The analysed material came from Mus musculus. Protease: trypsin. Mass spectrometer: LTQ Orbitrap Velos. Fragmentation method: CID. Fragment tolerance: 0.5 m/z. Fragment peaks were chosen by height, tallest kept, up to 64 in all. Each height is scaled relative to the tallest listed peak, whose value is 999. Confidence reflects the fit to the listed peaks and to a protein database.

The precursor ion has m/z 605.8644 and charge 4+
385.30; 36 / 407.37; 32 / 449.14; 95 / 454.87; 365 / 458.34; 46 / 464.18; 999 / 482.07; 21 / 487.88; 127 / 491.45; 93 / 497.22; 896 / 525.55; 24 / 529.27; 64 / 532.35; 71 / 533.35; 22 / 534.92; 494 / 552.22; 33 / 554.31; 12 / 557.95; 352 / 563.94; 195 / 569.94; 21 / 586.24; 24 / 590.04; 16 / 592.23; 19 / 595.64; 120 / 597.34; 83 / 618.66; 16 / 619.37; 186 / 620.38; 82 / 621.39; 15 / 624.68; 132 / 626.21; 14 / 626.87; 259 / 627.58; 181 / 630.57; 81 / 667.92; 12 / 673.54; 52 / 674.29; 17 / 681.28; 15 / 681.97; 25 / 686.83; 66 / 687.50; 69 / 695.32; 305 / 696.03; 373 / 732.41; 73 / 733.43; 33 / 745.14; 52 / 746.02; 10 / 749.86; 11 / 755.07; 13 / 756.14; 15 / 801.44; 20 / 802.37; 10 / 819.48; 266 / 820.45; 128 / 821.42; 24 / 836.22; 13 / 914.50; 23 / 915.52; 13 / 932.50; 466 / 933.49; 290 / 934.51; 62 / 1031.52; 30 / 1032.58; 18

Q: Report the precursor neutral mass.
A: First m/z − 1.00728, then × 4: 2419.428 Da.

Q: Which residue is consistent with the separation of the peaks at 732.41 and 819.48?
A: A residue mass of 87.03, that of serine (S), matches the observed gap of 87.07.

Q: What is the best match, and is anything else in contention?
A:
1. (tmt)-IIK(tmt)PC(nem)NHVLSLSFPIR 0.99

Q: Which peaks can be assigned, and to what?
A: {"385.30": "y3", "407.37": "b3(2+)", "497.22": "b8(3+)", "532.35": "y4", "533.35": "y4 M+1", "534.92": "b9(3+)", "563.94": "b10(3+)", "569.94": "b5(2+)", "619.37": "y5", "620.38": "y5 M+1", "626.87": "b6(2+)", "630.57": "b12(3+)", "695.32": "b7(2+)", "732.41": "y6", "733.43": "y6 M+1", "745.14": "b8(2+)", "819.48": "y7", "820.45": "y7 M+1", "932.50": "y8", "933.49": "y8 M+1"}

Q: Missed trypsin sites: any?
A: No missed sites.

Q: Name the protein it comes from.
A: Glutamate dehydrogenase 1, mitochondrial (Glud1, P26443), residues 108 to 123.

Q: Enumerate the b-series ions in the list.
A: b3, b5, b6, b7, b8, b9, b10 and b12.